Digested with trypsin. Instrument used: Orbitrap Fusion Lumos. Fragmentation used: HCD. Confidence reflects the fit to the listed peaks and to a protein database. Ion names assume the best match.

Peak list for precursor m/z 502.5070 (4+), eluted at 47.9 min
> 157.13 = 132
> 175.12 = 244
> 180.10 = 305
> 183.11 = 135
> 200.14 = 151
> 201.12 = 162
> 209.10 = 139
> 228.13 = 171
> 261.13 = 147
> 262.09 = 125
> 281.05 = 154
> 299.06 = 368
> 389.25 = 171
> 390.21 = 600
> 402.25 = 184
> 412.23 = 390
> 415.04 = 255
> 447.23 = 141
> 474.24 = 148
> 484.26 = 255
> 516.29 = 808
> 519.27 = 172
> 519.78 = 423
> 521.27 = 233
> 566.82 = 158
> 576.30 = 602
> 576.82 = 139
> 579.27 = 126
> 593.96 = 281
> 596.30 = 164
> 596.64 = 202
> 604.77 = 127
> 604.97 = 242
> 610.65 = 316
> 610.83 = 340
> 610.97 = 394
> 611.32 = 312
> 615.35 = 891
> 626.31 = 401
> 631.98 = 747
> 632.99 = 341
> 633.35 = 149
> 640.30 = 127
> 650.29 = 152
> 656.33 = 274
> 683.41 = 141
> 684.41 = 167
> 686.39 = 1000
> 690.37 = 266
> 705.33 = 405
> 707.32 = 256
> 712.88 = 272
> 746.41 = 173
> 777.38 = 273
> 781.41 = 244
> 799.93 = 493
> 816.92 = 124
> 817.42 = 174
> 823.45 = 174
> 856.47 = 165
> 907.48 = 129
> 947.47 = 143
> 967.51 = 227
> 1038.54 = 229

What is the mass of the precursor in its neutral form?
Subtract 1.00728 from the m/z and multiply the result by 4: 2005.999 Da.

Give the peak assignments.
175.12  y1 +R
402.25  y4 +GVA
516.29  y5 +N
615.35  y6 +V
686.39  y7 +A
823.45  y8 +H
412.23  y8++
967.51  y10 +GS
484.26  y10++
1038.54  y11 +A
519.78  y11++
656.33  y13++ +C[+57.0215]I
712.88  y14++ +L
781.41  y15++ +H
521.27  y15+++
816.92  y16++ +A
593.96  y17+++ +M[+15.9949]
947.47  y18++ +N
631.98  y18+++
474.24  y18++++
228.13  b2 +IN
447.23  y9-NH3++
200.14  a2
209.10  int. AH
262.09  int. NM[+15.9949]
817.42  y16++ iso1

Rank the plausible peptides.
INM[+15.9949]AHLC[+57.0215]IAGSHAVNGVAR, firm, 99%